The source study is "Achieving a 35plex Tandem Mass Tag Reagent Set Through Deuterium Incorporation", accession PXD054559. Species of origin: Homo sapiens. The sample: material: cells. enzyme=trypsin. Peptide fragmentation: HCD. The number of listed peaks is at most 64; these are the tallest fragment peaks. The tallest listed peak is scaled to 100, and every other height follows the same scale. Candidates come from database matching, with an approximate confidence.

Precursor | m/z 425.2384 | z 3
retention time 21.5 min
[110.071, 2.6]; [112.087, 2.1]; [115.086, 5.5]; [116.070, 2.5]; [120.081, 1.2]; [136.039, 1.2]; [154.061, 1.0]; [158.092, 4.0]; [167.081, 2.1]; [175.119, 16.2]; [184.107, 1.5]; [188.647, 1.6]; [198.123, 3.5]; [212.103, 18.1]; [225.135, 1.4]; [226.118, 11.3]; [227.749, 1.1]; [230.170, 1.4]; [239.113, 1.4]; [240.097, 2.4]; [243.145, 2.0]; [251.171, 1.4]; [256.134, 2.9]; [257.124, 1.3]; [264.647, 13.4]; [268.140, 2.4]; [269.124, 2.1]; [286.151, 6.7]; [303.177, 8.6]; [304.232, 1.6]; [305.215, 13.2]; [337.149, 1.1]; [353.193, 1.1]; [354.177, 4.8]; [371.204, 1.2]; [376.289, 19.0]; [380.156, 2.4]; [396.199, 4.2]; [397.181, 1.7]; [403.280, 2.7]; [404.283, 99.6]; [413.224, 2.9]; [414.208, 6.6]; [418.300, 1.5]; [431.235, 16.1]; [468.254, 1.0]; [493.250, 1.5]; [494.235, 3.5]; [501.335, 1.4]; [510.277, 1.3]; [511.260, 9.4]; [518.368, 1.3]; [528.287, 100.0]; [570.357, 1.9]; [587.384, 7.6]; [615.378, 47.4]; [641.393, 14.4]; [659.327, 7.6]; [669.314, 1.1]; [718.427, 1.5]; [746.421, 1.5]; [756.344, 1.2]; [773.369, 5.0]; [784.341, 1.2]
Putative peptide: (tmtpro)-VPNMPQQR
Posterior probability: 0.99
Other candidates: nothing close
Modified residues: a TMTpro tag on the N-terminus
Chemical formula: C48[13C]7H93N15[15N]2O15S
Calculated mass: 1272.6933 Da
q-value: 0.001
From protein: Ataxin-2 (ATXN2, Q99700)
Species: Homo sapiens
Termini: one end was not made by the enzyme
Peaks accounted for: 175.12 -> y1, 303.18 -> y2, 431.24 -> y3, 528.29 -> y4, 264.65 -> y4^2, 659.33 -> y5, 773.37 -> y6, 404.28 -> b1, 501.34 -> b2, 615.38 -> b3, 746.42 -> b4, 158.09 -> y1-NH3, 286.15 -> y2-NH3, 413.22 -> y3-H2O, 414.21 -> y3-NH3, 510.28 -> y4-H2O, 511.26 -> y4-NH3, 256.13 -> y4-NH3^2, 756.34 -> y6-NH3, 376.29 -> a1, 587.38 -> a3, 718.43 -> a4, 184.11 -> int(PN-CO), 198.12 -> int(PQ-CO), 212.10 -> int(PN), 226.12 -> int(PQ), 257.12 -> int(QQ), 354.18 -> int(PQQ), 112.09 -> immonium R-NH3, 305.22 -> whole tag